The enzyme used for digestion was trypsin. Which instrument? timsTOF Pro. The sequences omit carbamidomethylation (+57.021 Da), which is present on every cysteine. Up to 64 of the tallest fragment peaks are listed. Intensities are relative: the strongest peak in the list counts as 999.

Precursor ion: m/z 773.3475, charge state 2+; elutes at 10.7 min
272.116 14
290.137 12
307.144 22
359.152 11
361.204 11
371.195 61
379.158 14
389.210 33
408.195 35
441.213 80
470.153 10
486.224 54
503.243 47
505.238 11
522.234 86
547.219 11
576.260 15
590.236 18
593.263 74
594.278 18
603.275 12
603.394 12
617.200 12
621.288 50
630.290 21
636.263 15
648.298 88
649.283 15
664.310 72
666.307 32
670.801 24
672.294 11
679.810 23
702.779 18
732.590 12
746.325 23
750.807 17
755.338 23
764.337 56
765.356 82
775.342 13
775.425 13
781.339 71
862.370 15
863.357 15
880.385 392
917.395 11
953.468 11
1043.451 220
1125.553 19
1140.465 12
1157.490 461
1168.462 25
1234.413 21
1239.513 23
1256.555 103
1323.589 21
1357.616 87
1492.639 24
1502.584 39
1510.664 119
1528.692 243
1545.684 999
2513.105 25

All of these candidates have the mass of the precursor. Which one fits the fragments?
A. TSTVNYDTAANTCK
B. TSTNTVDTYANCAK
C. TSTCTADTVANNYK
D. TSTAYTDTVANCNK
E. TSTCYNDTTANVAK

Select A (TSTVNYDTAANTCK). The b and y ions that match come to 16 for A, 3 for B, 3 for C, 4 for D and 3 for E.

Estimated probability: 99%
Marked peaks: 1545.684 -> precursor, 1157.490 -> y10, 880.385 -> y8, 1043.451 -> y9, 1256.555 -> y11, 648.298 -> b6-H2O, 1357.616 -> y12, 522.234 -> y4, 765.356 -> y7, 593.263 -> y5, 664.310 -> y6, 781.339 -> b7, 371.195 -> b4-H2O, 764.337 -> precursor-H2O++, 486.224 -> b5-NH3, 503.243 -> b5, 408.195 -> y3, 389.210 -> b4, 666.307 -> b6, 670.801 -> y12-NH3++, 1239.513 -> y11-NH3, 307.144 -> y2, 649.283 -> b6-NH3, 862.370 -> y8-H2O, 863.357 -> y8-NH3, 290.137 -> b3, 1140.465 -> y10-NH3